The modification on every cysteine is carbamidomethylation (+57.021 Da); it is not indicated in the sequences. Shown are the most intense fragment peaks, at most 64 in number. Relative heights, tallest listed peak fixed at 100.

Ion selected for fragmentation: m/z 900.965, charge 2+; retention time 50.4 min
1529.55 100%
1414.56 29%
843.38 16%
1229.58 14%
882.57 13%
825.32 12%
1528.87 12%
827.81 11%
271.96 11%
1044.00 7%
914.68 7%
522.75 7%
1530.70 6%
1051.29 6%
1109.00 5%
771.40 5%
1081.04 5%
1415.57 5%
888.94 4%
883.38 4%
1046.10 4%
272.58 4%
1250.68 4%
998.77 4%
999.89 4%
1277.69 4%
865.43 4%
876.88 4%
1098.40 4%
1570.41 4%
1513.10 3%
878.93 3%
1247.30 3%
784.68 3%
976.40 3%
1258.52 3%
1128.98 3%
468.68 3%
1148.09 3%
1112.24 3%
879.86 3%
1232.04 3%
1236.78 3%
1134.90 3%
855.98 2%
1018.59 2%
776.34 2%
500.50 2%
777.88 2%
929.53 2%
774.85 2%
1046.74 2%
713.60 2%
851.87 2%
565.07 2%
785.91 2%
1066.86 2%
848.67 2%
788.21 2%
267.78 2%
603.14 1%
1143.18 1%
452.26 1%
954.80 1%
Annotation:
* 271.96 = y2
* 976.40 = y8
* 777.88 = y13^2
* 843.38 = y14^2
* 825.32 = b7
* 1414.56 = b12
* 1529.55 = b13
* 1415.57 = b12 isotope
* 1530.70 = b13 isotope
Peptide call: DMPRIPDVMFIVDPR
Conf.: highly likely
Chemical formula: C80H129N21O22S2
Calculated mass: 1799.9062 Da
Intensity explained: 46%
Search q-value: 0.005
Source protein: Small ribosomal subunit protein uS2 (rpsB, A0A2T5IKB4)
Species: Trichococcus patagoniensis
Order taken from the database: P3-D7, V8-V12, P14-R15

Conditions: The analysed material came from Trichococcus patagoniensis. Experimental condition: strain: DSM 18806T; material: cells; treatment: growth at 30 °C; extract: French press lysate, in-gel tryptic digest; fraction: gel slice c. The protein sample was treated with trypsin for digestion. Spectra were acquired by CID fragmentation; the instrument was LTQ Orbitrap. Fragment masses are of low resolution, good to about 0.5 m/z.